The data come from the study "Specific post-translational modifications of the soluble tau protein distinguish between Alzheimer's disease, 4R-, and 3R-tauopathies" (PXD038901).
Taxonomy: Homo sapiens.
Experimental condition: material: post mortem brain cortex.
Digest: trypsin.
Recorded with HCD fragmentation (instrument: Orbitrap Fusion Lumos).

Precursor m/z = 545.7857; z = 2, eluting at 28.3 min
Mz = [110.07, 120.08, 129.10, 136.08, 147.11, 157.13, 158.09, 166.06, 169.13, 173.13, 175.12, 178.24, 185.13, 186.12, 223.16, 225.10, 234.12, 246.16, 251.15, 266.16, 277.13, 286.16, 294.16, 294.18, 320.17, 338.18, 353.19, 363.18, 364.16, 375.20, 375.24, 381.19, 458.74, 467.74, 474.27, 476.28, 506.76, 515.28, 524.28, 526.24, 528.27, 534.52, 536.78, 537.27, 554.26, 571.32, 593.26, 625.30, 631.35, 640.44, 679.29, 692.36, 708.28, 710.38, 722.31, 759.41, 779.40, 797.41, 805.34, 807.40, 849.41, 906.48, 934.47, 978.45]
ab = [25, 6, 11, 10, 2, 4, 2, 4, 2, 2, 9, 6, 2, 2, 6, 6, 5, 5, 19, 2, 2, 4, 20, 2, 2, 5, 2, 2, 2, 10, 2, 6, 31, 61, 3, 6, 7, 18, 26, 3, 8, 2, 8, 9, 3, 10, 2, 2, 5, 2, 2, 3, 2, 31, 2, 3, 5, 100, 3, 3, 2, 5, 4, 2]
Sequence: [Carbamyl]-LHSYATSIR
Estimated confidence: 0.85
Theoretical neutral mass: 1089.5567 Da
Intensity explained: 58%
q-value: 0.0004
Protein match: Isocitrate dehydrogenase [NAD] subunit gamma, mitochondrial (IDH3G, P51553)
Protein positions: 341-349
Measured neutral mass: 1089.557 Da
Order taken from the database: Y4-A5, S7-I8
Fragment annotation: 797.41 (y7); 467.74 (y8++); 710.38 (y6); 110.07 (H immonium); 294.16 (b2); 129.10 (a1); 136.08 (Y immonium); 537.27 (precursor-NH3++); 175.12 (y1); 536.78 (precursor-H2O++); 225.10 (int(HS)); 381.19 (b3); 476.28 (y4); 779.40 (y7-H2O); 934.47 (y8); 526.24 (b4-H2O); 375.24 (y3); 266.16 (a2); 158.09 (y1-NH3); 363.18 (b3-H2O); 353.19 (a3)